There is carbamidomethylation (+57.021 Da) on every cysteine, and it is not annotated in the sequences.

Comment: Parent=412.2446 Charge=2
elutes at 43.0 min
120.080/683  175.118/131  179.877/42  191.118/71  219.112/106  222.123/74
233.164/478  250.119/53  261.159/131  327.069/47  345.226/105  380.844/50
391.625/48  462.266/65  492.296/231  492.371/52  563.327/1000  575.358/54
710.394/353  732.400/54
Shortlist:
  LFAFVAR, 0.99
Modified residues: none
Elemental formula: C41H62N10O8
Error: -0.7 ppm
Backbone bonds with an ion: 5 of 6
Source protein: Tensin homolog (tns-1, H2L045)
Observed mass: 822.475 Da
Order taken from the database: V5-A6
Annotated peaks: y1 175.12, y3 345.23, y4 492.30, y5 563.33, y6 710.39, b2 261.16, a2 233.16, int. FA-CO 191.12, int. FA 219.11, Imm-F 120.08

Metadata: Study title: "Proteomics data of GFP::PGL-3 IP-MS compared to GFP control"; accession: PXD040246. Sample origin: Caenorhabditis elegans. Sample conditions: material: embryos; treatment: heat stress (26 °C); extract: GFP-Trap immunoprecipitation. The protease used was trypsin. Instrument: Orbitrap Exploris 480; fragmentation: HCD.